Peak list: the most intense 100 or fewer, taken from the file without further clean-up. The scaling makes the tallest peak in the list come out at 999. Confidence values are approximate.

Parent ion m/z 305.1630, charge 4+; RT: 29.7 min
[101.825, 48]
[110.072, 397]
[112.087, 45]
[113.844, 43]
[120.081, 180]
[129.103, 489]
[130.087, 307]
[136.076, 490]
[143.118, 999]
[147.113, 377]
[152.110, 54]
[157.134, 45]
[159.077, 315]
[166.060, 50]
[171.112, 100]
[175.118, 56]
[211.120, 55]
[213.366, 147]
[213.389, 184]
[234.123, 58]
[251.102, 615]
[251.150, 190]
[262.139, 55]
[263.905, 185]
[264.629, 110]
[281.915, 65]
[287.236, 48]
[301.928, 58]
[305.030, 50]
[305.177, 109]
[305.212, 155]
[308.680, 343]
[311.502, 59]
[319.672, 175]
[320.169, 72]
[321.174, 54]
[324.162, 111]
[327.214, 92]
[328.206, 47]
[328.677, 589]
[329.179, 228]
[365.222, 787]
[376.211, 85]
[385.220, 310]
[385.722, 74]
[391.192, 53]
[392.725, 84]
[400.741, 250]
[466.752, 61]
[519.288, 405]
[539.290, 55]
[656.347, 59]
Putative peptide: GLDYLHSERK
Certainty: near certain
Mods: none
Calculated monoisotopic mass: 1216.6200 Da
Precursor mass error: +2.3 ppm
Intensity explained: 55%
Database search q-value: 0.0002
Taxon: Mus musculus
Observed mass: 1216.623 Da
Assigned peaks: a2 at 143.12, y5++ at 328.68, immonium Y at 136.08, y1-H2O at 129.10, y4 at 519.29, immonium H at 110.07, y1 at 147.11, y6++ at 385.22, y1-NH3 at 130.09, y5++ 13C at 329.18, LH internal at 251.15, y5-H2O++ at 319.67, b2 at 171.11, y6-H2O++ at 376.21, y6++ 13C at 385.72, y7++ at 466.75, y5 at 656.35, y7+++ at 311.50, y2++ at 152.11, immonium R-NH3 at 112.09

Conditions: Source species: Mus musculus. Proteins were proteolysed with trypsin. Measured on Q Exactive HF (HCD).